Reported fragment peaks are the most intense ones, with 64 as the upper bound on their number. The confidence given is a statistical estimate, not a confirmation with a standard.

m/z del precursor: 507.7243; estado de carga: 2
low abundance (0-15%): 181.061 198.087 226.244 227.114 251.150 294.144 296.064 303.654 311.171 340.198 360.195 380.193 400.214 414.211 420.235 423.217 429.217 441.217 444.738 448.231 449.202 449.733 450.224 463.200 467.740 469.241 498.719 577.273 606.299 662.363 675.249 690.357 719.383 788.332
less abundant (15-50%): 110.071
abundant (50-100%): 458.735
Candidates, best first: {"S(+79.97)QLHELHA": 0.99}
Chemical formula: C40H64N13O16P
Precursor mass error: +0.9 ppm
Explained intensity: 85%
Bonds covered: 6 of 7
Measured neutral mass: 1013.434 Da
Fragment assignments: 110.071: immonium H, 198.087: b2-H3PO4, 227.114: y2, 251.150: internal LH, 296.064: b2, 303.654: y5²⁺, 311.171: b3-H3PO4, 340.198: y3, 360.195: y6²⁺, 380.193: internal LHE, 414.211: b7-H3PO4²⁺, 448.231: b4-H3PO4, 458.735: p-H3PO4²⁺, 463.200: b7²⁺, 469.241: y4, 498.719: p-H2O²⁺, 577.273: b5-H3PO4, 606.299: y5, 675.249: b5, 690.357: b6-H3PO4, 719.383: y6, 788.332: b6

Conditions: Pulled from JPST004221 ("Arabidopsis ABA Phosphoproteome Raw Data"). Sample: Arabidopsis thaliana. The sample: strain: Col-0; genotype: wild type; material: shoot; treatment: abscisic acid (ABA); dose: 50 µM; time: 90 min; extract: phosphopeptide enrichment (HAMMOC). Digest: trypsin. Instrument: Q Exactive (fragmentation by HCD).